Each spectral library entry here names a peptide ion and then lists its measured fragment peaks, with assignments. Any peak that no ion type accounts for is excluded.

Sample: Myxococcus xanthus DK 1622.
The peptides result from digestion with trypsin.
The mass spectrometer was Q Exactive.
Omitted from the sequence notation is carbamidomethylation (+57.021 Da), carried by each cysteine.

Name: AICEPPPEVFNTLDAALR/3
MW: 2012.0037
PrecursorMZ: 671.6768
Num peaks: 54
157.1336 71 a2
175.1192 88 y1
185.1288 56 b2
187.0712 7 int DA
187.1442 24 int TL-CO
195.1127 19 int PP
197.1279 9 int TL-H2O
199.1072 8 int EP-CO
215.1387 19 int TL
216.0977 32 int NT
219.1485 24 int VF-CO
227.1029 40 int EP
247.1437 9 int VF
258.1083 9 int DAA
262.0858 21 int CE-CO
262.1182 22 int FN
288.2030 8 y2
290.0810 49 int CE
300.1548 12 int LDA
324.1559 19 int EPP
326.1712 23 int PEV
345.1573 46 b3
359.2382 8 y3
387.1329 21 int CEP
421.2094 66 int EPPP
423.2235 11 int PPEV
430.2783 89 y4
474.2003 11 b4
520.2753 28 int PPPEV
545.3051 100 y5
658.3908 70 y6
668.3039 12 b6
673.3580 7 y12++
712.8801 32 y13-H2O++
713.3730 45 y13-NH3++
721.8825 47 y13++
759.4355 70 y7
761.4051 23 y14-H2O++
761.9017 28 y14-NH3++
770.4135 28 y14++
856.4478 31 y8-NH3
873.4789 76 y8
894.4056 27 b8
993.4711 32 b9
1002.5391 10 y9-H2O
1003.5221 25 y9-NH3
1020.5474 46 y9
1119.6064 9 y10
1248.6583 7 y11
1327.6962 8 y12-H2O
1328.6827 11 y12-NH3
1345.7219 9 y12
1346.7214 11 y12 isotope
1442.7643 7 y13
How sure: 99%

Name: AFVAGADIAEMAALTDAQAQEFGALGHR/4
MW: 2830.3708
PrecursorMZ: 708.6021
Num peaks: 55
197.1283 6 int LT-H2O
200.1031 16 int AQ
201.0870 8 int AE
215.1390 9 int LT
217.0814 9 int TD
219.1130 100 b2
228.1339 7 int VAG
244.0926 9 int GAD
256.1660 10 int AAL
274.1220 11 int MAA
288.1182 13 int TDA
300.1559 6 int ADI
312.1815 8 y2
315.1306 29 int DAQ
318.1812 43 b3
332.1264 6 int AEM
369.2001 33 y3
386.1651 6 int DAQA
389.2185 13 b4
401.2031 14 int ALTD
416.1778 8 int TDAQ
482.2842 18 y4
499.2477 10 y9-NH3++
517.2763 8 b6
543.2836 15 y10++
553.3219 8 y5
610.3448 35 y6
632.3019 15 b7
642.8268 13 y12++
700.3399 20 y13++
727.3782 6 b8-H2O
745.3941 12 b8
750.8629 36 y14++
757.4109 37 y7
798.3914 8 y15-H2O++
807.4045 24 y15++
816.4330 14 b9
834.4105 6 y16-NH3++
842.9229 20 y16++
843.4277 28 y16++ isotope
869.9369 7 y17-NH3++
878.4440 16 y17++
886.4540 39 y8
943.9575 7 y18++
945.4705 33 b10
997.4929 9 y9-NH3
1008.4874 6 y19++
1014.5123 49 y9
1044.0060 7 y20++
1076.5068 6 b11
1085.5488 54 y10
1147.5590 6 b12
1284.6512 14 y12
1399.6840 10 y13
1500.7285 14 y14
How sure: 99%

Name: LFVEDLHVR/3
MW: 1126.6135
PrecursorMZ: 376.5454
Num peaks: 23
86.0971 100 L/I immonium
102.0554 5 E immonium
110.0717 7 H immonium
120.0810 82 F immonium
175.1190 18 y1
201.1228 15 int VE-CO
206.1268 6 y3++
219.1489 28 int FV-CO
229.1179 5 int VE
233.1646 26 a2
247.1442 6 int FV
261.1595 4 b2
262.6698 2 y4++
274.1872 7 y2
320.1825 2 y5++
344.1451 3 int VED
384.7037 2 y6++
411.2457 11 y3
434.2372 7 y7++
524.3287 14 y4
639.3576 20 y5
750.3867 2 y6-H2O
768.3973 33 y6
How sure: 99%

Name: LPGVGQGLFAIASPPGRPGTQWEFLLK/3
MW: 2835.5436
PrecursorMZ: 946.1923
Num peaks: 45
211.1440 28 b2
254.1506 45 int PGV
260.1968 58 y2
268.1652 50 b3
311.1718 33 int PGVG
318.1820 9 int GLF
339.1653 14 int SPPG
339.2393 77 a4
367.2328 35 b4
373.2820 16 y3
389.2181 8 int GLFA
396.2613 8 a5
424.2564 7 b5
439.2314 20 int PGVGQ
445.2785 17 int LFAI
520.3539 29 y4
524.3188 8 a6
552.3174 25 b6
581.3435 7 a7
609.3368 25 b7
722.4197 19 b8
756.4061 8 y13-NH3++
813.4439 61 y14++
856.9642 34 y15++
892.4871 29 y16++
908.4981 100 y26+++
940.5244 60 b10
949.0234 45 y17++
984.5466 34 y18++
1053.6000 16 b11
1058.0754 50 y19++
1114.6096 14 y20++
1143.1265 49 y21++
1159.1061 16 b23++
1194.6495 8 b13-NH3
1211.6661 15 b13
1218.6519 25 y10
1227.1545 18 y23-NH3++
1232.6332 19 b24++
1235.6738 67 y23++
1313.7091 31 y25++
1625.8761 52 y14
1712.9150 20 y15
1783.9572 19 y16
1897.0317 8 y17
How sure: 98%

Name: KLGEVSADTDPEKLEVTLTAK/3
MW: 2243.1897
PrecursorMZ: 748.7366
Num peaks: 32
159.0762 7 int SA
171.1125 7 int LG
187.0712 10 int GE
199.1069 9 int PE-CO
200.1385 5 y2-H2O
217.0811 6 int DT
218.1496 32 y2
225.1589 5 b2-NH3
227.1033 30 int PE
242.1854 8 b2
319.1975 35 y3
355.1982 17 int PEK
428.2494 15 b4
432.2800 6 y4
501.8116 10 y9++
527.3177 24 b5
533.3291 20 y5
597.3266 5 b6-NH3
614.8597 100 y11++
632.3962 21 y6
722.8984 26 y13++
761.4438 36 y7
780.4131 6 y14++
800.4109 27 b8
859.4442 22 y16++
874.5243 45 y8
964.4886 7 y18-H2O++
1002.0148 60 y19++
1016.4917 89 b10
1058.5514 17 y20++
1228.7062 35 y11
1242.5796 19 b12
How sure: 99%